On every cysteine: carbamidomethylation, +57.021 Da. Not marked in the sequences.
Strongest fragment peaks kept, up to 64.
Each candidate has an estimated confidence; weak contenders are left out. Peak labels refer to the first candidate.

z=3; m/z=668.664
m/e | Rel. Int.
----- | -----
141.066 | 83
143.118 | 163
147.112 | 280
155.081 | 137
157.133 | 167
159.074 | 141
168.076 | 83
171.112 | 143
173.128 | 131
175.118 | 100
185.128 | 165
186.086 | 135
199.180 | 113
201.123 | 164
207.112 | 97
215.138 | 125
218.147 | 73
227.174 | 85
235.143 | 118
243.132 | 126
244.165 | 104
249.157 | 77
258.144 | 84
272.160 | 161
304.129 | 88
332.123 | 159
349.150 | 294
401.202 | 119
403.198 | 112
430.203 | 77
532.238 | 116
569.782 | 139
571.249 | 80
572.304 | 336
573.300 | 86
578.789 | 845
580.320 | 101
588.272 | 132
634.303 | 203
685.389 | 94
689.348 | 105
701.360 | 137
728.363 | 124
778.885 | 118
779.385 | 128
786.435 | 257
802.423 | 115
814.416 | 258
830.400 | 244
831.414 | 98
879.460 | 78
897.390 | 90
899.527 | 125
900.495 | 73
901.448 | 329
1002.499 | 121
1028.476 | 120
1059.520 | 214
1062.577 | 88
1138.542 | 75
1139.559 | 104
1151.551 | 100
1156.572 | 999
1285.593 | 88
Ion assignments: 141.07: internal TG-H2O; 143.12: internal GL-CO; 147.11: y1; 155.08: internal PG; 159.07: internal TG; 168.08: b2-H2O; 171.11: internal GL; 173.13: internal VT-CO; 186.09: b2; 201.12: internal VT; 215.14: internal LE-CO; 243.13: internal LE; 258.14: internal VTG; 272.16: internal TGL; 332.12: b3-NH3; 349.15: b3; 401.20: internal TGLE; 430.20: b4-H2O; 532.24: b5-NH3; 569.78: y10-H2O++; 578.79: y10++; 580.32: y4; 588.27: b6-H2O; 634.30: y11-H2O++; 701.36: b7-H2O; 728.36: y13++; 778.89: y14++; 779.39: y14++ isotope; 814.42: y6; 830.40: b8-H2O; 901.45: y7; 1059.52: y9; 1156.57: y10
Candidate: QGYVTGLEPGTSFSYNRK
Certainty: high, 99%
Other possibilities: none close
Molecular formula: C89H134N24O29; Calculated mass: 2002.9749 Da; Observed mass: 2002.970 Da; Order not fixed by the main ion series: Q1-G2, G6-E8, G10-T11, F13-S14, Y15-R17

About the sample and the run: The enzyme used for digestion was trypsin. Data were collected with HCD fragmentation on Q Exactive Plus.